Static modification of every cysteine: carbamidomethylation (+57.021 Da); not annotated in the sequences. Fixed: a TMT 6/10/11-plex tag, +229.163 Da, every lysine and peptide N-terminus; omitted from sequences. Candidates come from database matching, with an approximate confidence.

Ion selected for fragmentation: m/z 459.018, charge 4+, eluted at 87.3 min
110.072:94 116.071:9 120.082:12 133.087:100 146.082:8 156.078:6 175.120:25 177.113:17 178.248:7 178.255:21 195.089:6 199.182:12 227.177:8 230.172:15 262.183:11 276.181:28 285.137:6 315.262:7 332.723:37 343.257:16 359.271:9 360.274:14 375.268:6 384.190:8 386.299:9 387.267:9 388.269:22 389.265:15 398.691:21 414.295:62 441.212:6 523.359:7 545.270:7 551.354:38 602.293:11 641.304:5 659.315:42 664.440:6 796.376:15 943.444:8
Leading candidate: LAHLLLFHGGSGPER
ID confidence: 0.99
Close rivals: none close
Formula: C81[13C]4H134N23[15N]O21 | Protein match: DNA-directed DNA polymerase (Dhaf_0061, B8FY25) | Organism: Desulfitobacterium hafniense | Precursor neutral mass: 1832.043 Da
Peak labels: 110.07: immonium H; 120.08: immonium F; 175.12: y1; 195.09: int(HG); 199.18: int(LL-CO); 227.18: int(LL); 230.17: cleaved tag; 276.18: b3(2+); 285.14: int(FH); 315.26: a1; 332.72: b4(2+); 343.26: b1; 384.19: y3-NH3; 386.30: a2; 389.27: b5(2+); 398.69: y8(2+); 414.30: b2; 441.21: y4-NH3; 523.36: a3; 545.27: y5; 551.35: b3; 602.29: y6; 641.30: y7-H2O; 659.32: y7; 664.44: b4; 796.38: y8; 943.44: y9

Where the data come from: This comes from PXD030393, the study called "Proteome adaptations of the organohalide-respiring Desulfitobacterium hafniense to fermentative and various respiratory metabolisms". Source species: Desulfitobacterium hafniense DCB-2. Sample details: strain: DCB-2; material: cells; extract: OFF-Gel peptide fraction; fraction: 10. The proteins underwent trypsin digestion. The instrument was Orbitrap Fusion Lumos, and the fragmentation method was HCD.